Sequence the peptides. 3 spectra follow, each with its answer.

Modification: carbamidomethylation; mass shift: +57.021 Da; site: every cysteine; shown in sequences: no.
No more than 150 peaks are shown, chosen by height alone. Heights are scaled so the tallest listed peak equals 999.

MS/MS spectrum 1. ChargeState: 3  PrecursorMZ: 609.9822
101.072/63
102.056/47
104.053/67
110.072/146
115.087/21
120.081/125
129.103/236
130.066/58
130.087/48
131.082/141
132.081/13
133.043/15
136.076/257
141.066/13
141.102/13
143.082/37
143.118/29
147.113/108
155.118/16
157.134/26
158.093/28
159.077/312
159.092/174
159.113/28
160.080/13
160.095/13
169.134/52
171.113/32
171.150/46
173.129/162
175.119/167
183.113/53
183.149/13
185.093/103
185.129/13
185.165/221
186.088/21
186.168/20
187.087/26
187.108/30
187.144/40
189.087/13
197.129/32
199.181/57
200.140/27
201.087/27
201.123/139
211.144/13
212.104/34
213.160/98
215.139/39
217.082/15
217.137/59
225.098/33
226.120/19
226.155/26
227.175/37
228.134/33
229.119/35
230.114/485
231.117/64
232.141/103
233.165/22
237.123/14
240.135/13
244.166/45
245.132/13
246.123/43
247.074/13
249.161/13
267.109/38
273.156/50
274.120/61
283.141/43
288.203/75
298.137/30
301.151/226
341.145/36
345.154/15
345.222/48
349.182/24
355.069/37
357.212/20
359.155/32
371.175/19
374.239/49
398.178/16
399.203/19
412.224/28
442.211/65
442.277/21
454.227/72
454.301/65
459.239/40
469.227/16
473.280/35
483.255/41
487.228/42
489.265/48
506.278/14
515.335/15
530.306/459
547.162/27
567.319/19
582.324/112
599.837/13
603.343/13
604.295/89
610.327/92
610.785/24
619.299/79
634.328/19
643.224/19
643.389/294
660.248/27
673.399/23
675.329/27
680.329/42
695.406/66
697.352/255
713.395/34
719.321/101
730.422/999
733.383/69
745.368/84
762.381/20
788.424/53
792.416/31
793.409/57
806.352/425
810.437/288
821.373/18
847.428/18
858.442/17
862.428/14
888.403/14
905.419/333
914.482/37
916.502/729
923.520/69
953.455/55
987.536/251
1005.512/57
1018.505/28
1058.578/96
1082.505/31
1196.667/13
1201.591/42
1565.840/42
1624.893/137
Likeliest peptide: DIKPENLLVSDDDNIK
How sure: almost certain, 99%
Also possible: -
Molecular formula: C78H130N20O30 | Theoretical neutral mass: 1826.9262 Da | Protein's organism: Trypanosoma brucei | Order not fixed by the main ion series: D1-I2, P4-N6, N14-I15
Fragment assignments: 102.056 = Imm-E, 129.103 = y1-H2O, 130.087 = y1-NH3, 147.113 = y1, 201.123 = a2, 229.119 = b2, 349.182 = b6 2+, 357.212 = b3, 374.239 = y3, 489.265 = y4, 604.295 = y5, 680.329 = b6-NH3, 697.352 = b6, 719.321 = y6, 793.409 = b7-NH3, 806.352 = y7, 810.437 = b7, 888.403 = y8-NH3, 905.419 = y8, 923.520 = b8, 1018.505 = y9

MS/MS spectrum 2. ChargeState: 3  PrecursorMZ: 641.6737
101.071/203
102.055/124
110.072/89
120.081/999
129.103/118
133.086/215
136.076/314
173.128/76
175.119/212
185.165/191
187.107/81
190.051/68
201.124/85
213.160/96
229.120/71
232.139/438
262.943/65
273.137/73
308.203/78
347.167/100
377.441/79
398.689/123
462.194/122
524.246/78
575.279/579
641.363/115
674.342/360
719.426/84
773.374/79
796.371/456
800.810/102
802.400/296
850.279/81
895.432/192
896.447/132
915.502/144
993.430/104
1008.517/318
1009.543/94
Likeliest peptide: AHPNVYNVLLQVLDDGR
How sure: almost certain, 99%
Also possible: -
Molecular formula: C85H135N25O26 | Theoretical neutral mass: 1922.0010 Da | Protein's organism: Trypanosoma brucei | Order not fixed by the main ion series: A1-N7
Fragment assignments: 101.071 = Imm-Q, 110.072 = Imm-H, 136.076 = Imm-Y, 175.119 = y1, 185.165 = int(VL-CO), 213.160 = int(VL), 232.139 = y2, 347.167 = y3, 398.689 = b7 2+, 462.194 = y4, 575.279 = y5, 674.342 = y6, 796.371 = b7, 802.400 = y7, 895.432 = b8, 915.502 = y8, 1008.517 = b9

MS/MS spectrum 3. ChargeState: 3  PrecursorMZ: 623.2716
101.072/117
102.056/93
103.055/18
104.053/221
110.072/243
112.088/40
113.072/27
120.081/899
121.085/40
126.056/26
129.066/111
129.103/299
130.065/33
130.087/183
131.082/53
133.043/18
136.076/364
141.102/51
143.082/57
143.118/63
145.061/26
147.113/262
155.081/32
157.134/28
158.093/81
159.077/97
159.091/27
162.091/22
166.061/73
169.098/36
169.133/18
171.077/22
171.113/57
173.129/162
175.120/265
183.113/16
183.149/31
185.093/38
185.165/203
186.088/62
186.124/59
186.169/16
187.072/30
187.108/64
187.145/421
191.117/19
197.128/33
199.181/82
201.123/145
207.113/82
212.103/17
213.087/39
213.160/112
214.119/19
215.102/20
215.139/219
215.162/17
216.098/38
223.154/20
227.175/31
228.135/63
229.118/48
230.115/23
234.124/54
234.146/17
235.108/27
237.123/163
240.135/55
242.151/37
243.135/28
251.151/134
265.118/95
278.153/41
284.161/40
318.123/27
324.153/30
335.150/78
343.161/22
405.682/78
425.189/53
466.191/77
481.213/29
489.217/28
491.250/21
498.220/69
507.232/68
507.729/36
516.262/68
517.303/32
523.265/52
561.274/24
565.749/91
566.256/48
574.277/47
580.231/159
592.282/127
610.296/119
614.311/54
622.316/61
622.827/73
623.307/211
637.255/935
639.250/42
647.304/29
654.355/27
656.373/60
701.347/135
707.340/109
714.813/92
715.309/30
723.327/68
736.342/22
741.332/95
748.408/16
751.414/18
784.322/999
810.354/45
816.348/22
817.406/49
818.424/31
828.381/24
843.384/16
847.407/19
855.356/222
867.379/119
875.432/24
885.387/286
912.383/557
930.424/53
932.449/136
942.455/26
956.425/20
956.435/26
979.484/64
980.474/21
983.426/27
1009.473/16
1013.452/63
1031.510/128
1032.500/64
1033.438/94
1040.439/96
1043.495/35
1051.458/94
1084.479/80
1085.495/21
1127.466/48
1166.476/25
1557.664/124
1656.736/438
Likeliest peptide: IHGGGTSMSGAGAFGNMCR
How sure: almost certain, 99%
Also possible: -
Molecular formula: C74H118N26O25S3 | Theoretical neutral mass: 1866.7924 Da | Protein's organism: Trypanosoma brucei | Order not fixed by the main ion series: I1-H2, G3-T6
Fragment assignments: 101.072 = int(GA-CO), 104.053 = Imm-M, 110.072 = Imm-H, 112.088 = Imm-R-NH3, 120.081 = Imm-F, 121.085 = Imm-F isotope, 129.066 = int(GA), 131.082 = int(GT-CO), 133.043 = Imm-C(cam), 145.061 = int(SG), 158.093 = y1-NH3, 159.077 = int(GT), 175.120 = y1, 186.088 = int(GAG), 216.098 = int(GGT), 223.154 = a2, 251.151 = b2, 318.123 = y2-NH3, 335.150 = y2, 405.682 = b9-H2O 2+, 466.191 = y3, 498.220 = b12-H2O 2+, 507.232 = b12 2+, 507.729 = b12 2+ isotope, 523.265 = b6, 580.231 = y4, 592.282 = b7-H2O, 610.296 = b7, 637.255 = y5, 723.327 = b8-H2O, 741.332 = b8, 784.322 = y6, 810.354 = b9-H2O, 828.381 = b9, 855.356 = y7, 867.379 = b10-H2O, 885.387 = b10, 912.383 = y8, 956.425 = b11, 983.426 = y9, 1013.452 = b12, 1040.439 = y10, 1084.479 = b13, 1127.466 = y11

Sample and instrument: The biological material was derived from Trypanosoma brucei. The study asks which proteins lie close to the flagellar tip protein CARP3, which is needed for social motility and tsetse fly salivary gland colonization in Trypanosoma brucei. Protease used: trypsin. Spectra were acquired on Q Exactive. Note that fragments of known charge are reported as if singly charged.